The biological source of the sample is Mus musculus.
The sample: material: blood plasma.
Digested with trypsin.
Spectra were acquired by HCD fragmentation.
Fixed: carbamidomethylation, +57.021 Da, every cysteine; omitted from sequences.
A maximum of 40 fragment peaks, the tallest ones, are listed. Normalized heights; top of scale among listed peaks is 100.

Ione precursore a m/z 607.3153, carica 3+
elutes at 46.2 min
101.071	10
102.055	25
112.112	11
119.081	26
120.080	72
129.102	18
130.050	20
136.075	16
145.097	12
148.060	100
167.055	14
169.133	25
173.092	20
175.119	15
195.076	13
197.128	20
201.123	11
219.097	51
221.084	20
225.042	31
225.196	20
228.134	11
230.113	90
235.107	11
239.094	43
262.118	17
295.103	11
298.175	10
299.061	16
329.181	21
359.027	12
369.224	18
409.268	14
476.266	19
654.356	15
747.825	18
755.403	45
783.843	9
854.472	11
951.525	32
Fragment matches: y1 +Q(deam) 148.060, y2 +A 219.097, b2 +TQ 230.113, b3 +V 329.181, y1-H2O 130.050, Q immonium 101.071, E immonium 102.055
Peptide call: TQVQSVIDKASETLTAQ(deam) - 0.75